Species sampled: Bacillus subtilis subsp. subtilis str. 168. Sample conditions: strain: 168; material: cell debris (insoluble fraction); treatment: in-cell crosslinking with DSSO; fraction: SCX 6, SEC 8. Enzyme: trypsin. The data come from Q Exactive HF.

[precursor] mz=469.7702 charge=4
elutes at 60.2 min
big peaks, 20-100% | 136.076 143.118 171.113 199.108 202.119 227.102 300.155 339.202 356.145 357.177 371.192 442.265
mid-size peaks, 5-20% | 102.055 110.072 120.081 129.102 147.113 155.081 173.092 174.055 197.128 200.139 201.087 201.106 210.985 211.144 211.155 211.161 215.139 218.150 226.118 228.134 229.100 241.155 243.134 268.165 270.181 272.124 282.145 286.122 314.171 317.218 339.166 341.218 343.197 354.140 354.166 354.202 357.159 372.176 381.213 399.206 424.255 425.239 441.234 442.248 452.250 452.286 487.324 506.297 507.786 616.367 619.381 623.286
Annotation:
147.113 y1 +K
218.150 y2 +A
317.218 y3 +V
487.324 y5 +AV
616.367 y6 +E
507.786 y10^2
506.297 b4
619.381 b5 +I
129.102 y1-H2O
200.139 y2-H2O
102.055 imm. E
136.076 imm. Y
Candidate sequences:
1) KYTLIATAPMGIEAVVAK [0.90]
Modified residues: none; Molecular formula: C86H146N20O24S; Calculated mass: 1875.0540 Da; Error: -1.2 ppm; Intensity explained: 14%; Backbone bonds with an ion: 8 of 17; From protein: Putative RNA methyltransferase YpsC (ypsC, P50840); Order not shown by the fragments: K1-L4, A6-A8, P9-I12, A14-V15